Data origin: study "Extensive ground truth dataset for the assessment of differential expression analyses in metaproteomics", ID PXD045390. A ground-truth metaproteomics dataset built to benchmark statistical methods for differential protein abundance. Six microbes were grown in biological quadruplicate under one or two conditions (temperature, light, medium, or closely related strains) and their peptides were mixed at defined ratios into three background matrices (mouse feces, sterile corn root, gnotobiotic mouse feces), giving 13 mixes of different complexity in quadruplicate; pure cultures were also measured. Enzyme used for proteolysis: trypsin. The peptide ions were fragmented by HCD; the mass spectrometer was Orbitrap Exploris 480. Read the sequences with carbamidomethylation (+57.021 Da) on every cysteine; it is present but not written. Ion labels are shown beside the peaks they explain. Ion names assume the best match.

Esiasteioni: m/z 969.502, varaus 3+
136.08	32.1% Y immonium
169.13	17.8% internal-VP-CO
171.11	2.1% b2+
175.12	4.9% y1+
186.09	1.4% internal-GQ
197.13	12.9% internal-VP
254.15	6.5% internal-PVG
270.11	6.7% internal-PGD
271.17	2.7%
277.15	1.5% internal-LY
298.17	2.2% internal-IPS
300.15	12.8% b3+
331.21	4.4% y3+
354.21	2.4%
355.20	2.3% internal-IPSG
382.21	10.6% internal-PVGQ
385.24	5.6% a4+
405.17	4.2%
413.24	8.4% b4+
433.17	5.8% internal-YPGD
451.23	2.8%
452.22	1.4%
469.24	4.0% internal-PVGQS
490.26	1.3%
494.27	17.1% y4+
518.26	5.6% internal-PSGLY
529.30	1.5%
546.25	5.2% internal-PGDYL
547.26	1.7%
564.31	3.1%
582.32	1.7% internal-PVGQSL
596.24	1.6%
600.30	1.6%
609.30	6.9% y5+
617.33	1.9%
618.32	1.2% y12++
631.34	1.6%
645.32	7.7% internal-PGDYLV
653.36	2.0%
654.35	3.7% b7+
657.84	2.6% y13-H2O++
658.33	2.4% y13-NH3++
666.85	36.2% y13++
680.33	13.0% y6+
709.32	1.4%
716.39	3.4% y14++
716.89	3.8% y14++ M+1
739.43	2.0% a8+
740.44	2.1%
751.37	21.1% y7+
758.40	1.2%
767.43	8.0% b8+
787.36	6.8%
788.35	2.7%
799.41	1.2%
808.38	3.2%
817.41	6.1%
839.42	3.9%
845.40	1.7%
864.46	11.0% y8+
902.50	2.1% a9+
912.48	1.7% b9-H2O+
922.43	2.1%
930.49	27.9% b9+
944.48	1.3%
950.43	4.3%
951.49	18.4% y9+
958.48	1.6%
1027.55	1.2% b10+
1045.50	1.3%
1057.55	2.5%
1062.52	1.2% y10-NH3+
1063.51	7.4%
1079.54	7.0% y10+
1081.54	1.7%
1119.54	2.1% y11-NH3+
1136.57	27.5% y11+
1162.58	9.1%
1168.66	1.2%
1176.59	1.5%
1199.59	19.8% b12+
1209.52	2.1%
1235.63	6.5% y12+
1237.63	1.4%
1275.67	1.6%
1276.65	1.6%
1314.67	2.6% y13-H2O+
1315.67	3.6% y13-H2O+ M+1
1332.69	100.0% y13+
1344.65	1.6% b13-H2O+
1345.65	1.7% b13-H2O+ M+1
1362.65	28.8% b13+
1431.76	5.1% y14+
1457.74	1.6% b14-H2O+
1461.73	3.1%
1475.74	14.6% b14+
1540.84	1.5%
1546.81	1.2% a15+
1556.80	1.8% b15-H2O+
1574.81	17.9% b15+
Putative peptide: IGEIPSGLYPGDYLVPVGQSLAADYGVR
ID confidence: almost certain, 99%
PTMs: none; Elemental formula: C133H204N32O41; Calculated mass: 2905.4862 Da; Cleavages seen: 22 of 27; Order not shown by the fragments: I1-G2, P5-G7, G11-D12, G26-V27